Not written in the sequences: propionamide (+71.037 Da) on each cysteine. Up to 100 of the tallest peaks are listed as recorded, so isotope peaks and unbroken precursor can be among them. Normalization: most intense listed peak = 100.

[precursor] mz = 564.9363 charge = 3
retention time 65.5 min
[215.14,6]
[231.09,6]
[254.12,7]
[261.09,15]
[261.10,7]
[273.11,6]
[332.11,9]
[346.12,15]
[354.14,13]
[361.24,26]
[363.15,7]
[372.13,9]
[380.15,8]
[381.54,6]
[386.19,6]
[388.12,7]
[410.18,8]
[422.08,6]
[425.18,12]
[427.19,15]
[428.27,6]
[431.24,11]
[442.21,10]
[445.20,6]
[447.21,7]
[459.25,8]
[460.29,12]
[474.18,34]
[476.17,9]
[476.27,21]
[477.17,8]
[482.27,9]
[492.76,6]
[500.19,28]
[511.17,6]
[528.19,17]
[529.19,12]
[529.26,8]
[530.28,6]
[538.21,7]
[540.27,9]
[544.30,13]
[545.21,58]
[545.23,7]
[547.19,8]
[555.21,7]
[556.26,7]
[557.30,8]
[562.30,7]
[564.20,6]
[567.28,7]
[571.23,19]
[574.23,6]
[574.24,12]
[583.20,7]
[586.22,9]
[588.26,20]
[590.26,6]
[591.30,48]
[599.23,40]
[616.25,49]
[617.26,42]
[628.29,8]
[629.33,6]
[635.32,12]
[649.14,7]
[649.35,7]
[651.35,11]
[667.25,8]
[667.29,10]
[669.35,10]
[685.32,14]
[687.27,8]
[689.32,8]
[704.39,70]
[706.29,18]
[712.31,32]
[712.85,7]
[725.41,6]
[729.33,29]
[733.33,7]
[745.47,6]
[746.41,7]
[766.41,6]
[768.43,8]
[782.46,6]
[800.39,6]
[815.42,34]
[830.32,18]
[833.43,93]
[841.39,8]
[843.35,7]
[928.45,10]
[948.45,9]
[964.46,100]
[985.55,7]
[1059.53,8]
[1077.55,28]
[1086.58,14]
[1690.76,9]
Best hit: CGNQAAIMELDDTLK [confident, 99%]
Modifications: only the fixed ones; Calculated mass: 1691.7859 Da; Mass error: +0.7 ppm; Share of listed intensity explained: 52%; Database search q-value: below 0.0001; Measured neutral mass: 1691.787 Da
Explained peaks: internal-DDT (332.11); b3 (346.12); y3 (361.24); internal-LDDT (445.20); y4-NH3 (459.25); b4 (474.18); y4 (476.27); b5-NH3 (528.19); b5-NH3 iso1 (529.19); y9-H2O^2 (530.28); b5 (545.21); a6 (588.26); y5 (591.30); b6-NH3 (599.23); b6 (616.25); y6 (704.39); b7-NH3 (712.31); b7 (729.33); y7-H2O (815.42); y7 (833.43); b8-NH3 (843.35); y8 (964.46); y9-H2O (1059.53); y9 (1077.55)

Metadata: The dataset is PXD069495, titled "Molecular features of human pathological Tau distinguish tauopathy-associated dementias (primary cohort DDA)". Derived from Homo sapiens. Pathological Tau was isolated from post-mortem brains of people with different tauopathies (Alzheimer disease, familial AD, chronic traumatic encephalopathy, corticobasal degeneration, Pick's disease, progressive supranuclear palsy, dementia with Lewy bodies) and healthy controls to map disease-specific post-translational modifications. This subset holds data-dependent acquisition runs of sarkosyl-insoluble Tau fractions from Alzheimer disease and chronic traumatic encephalopathy cases. Recorded for this sample: material: cerebral cortex; clinical group: Alzheimer disease; extract: sarkosyl-insoluble fraction. The enzyme used for digestion was trypsin. The measurements were made on timsTOF Pro.